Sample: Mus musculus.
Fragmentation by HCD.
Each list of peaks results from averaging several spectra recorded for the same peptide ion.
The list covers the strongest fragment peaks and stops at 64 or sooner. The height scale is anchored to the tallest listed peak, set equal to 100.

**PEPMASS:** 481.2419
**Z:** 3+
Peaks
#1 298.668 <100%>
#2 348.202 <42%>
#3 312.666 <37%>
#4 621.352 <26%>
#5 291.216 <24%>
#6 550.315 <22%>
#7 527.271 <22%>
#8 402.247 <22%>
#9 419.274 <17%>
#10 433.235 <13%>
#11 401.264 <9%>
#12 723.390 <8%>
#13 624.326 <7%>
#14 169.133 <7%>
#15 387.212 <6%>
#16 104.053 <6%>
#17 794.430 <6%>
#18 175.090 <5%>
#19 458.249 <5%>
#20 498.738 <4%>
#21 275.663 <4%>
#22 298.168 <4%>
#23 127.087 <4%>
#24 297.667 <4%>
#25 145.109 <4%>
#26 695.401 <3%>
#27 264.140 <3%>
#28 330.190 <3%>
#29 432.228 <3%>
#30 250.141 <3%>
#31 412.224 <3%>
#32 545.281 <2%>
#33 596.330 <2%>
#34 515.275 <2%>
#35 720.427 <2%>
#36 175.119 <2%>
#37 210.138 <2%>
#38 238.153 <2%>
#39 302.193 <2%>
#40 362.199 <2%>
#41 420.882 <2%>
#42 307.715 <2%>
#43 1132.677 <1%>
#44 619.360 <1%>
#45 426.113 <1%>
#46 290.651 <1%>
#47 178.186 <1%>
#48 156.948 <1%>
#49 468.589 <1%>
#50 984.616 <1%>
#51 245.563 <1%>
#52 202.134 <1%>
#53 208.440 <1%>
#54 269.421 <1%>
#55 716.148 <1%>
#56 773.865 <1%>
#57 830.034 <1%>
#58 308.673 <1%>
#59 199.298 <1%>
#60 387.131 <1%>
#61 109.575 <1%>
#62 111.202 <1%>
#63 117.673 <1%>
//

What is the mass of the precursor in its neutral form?
1440.704 Da, where the mass equals 3 times (m/z − 1.00728).

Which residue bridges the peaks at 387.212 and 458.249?
With a residue mass of 71.037, alanine (A) matches the gap of 71.037.

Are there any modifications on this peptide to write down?
Yes, an iTRAQ 4-plex tag on the N-terminus, phosphorylation on S5 and an iTRAQ 4-plex tag on K11.

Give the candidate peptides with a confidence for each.
(itraq4)-GQGAS(ph)PVAMQK(itraq4)
Conf.: 99%
Other candidates: -

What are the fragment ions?
104.05 M immonium, 145.11 whole tag, 202.13 b1, 210.14 y2(2+), 275.66 y3(2+), 291.22 y1, 302.19 a2, 330.19 b2, 387.21 b3, 401.26 y2-H2O, 402.25 y2-NH3, 419.27 y2, 458.25 b4, 527.27 b5-H3PO4, 550.32 y3, 621.35 y4, 624.33 b6-H3PO4, 720.43 y5, 723.39 b7-H3PO4, 794.43 b8-H3PO4

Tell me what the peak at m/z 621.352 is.
m/z 621.352: y4, the last 4 residues (AMQK), charge 1+.

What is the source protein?
Vinculin (Vcl, Q64727), residues 342 to 352.

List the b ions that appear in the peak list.
b1, b2, b3 and b4.

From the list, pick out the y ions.
y1, y2, y3, y4 and y5.